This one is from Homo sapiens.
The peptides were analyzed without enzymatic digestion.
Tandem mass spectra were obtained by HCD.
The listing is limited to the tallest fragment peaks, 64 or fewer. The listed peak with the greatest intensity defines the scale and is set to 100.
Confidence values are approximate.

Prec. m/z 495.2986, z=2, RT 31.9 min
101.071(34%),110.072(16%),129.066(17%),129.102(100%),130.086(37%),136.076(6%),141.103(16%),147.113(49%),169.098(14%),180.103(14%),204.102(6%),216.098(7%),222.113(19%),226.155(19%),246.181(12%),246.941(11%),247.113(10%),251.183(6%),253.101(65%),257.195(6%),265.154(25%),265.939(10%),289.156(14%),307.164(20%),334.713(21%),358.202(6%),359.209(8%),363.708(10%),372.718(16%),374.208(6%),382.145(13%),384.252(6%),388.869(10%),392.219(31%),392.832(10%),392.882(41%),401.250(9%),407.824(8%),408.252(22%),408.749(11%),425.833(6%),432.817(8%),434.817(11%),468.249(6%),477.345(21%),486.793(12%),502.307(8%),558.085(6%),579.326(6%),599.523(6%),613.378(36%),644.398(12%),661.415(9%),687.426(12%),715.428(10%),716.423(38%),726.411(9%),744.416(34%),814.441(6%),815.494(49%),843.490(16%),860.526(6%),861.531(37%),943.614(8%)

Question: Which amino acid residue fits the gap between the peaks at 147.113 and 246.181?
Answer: That is a gap of 99.068, so it matches valine (V) (residue mass 99.068).

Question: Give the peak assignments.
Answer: y1 +K at 147.11, y2 +V at 246.18, y5 +RKM at 661.42, y7 +SL at 861.53, b2 +GA at 129.07, b3 +S at 216.10, b6 +LRK at 613.38, b7 +M at 744.42, b7^2 at 372.72, b8 +V at 843.49, y1-18 at 129.10, y1-17 at 130.09, y3-18 at 359.21, y5-17 at 644.40, b5-17 at 468.25, b7-18 at 726.41, b7-18^2 at 363.71, a2 at 101.07, a7 at 716.42, a8 at 815.49, precursor-17^2 at 486.79

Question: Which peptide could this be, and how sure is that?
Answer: GASLRKMVK - very high

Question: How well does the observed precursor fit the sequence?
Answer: Calculated m/z: 495.2999; error: -2.5 ppm.

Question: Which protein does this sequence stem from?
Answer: Large ribosomal subunit protein eL43 (RPL37A, P61513), residues 19 to 27.

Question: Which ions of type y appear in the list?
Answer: y1, y2, y5 and y7.

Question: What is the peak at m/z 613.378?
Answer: You are looking at b6 at m/z 613.378, which corresponds to the first 6 residues (GASLRK), charge 1+.